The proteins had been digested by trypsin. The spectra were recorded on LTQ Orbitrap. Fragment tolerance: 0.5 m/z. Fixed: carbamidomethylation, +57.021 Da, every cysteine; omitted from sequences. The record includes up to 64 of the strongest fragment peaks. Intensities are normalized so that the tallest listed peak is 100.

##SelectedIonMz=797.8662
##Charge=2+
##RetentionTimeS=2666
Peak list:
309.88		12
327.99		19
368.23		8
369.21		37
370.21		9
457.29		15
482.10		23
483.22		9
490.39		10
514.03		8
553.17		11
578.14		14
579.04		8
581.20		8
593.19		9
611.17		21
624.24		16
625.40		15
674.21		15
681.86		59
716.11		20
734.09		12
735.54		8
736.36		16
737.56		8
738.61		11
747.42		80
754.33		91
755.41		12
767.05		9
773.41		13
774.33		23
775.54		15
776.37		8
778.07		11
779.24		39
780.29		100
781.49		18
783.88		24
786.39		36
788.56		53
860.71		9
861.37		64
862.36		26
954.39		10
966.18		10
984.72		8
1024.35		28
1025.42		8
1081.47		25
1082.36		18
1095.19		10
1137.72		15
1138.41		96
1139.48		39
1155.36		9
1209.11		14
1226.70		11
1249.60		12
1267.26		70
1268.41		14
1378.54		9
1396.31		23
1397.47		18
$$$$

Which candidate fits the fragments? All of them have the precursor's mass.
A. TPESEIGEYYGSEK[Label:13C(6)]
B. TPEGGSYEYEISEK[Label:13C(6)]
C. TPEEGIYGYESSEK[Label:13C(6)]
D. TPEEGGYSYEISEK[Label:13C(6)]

Candidate D.

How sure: firm, 99%
Peaks accounted for: 369.21 = y(3), 482.10 = y(4), 611.17 = y(5), 774.33 = y(6), 861.37 = y(7), 1024.35 = y(8), 1081.47 = y(9), 1138.41 = y(10), 1267.26 = y(11), 1396.31 = y(12), 747.42 = y(13) 2+, 327.99 = b(3), 457.29 = b(4), 514.03 = b(5), 734.09 = b(7), 593.19 = y(5)-H2O, 1378.54 = y(12)-H2O, 309.88 = b(3)-H2O, 553.17 = b(6)-H2O, 716.11 = b(7)-H2O, 966.18 = b(9)-H2O, 1095.19 = b(10)-H2O, 788.56 = prec-H2O 2+, 370.21 = y(3) isotope, 483.22 = y(4) isotope, 862.36 = y(7) isotope, 1025.42 = y(8) isotope, 1082.36 = y(9) isotope, 1139.48 = y(10) isotope, 1268.41 = y(11) isotope, 1397.47 = y(12) isotope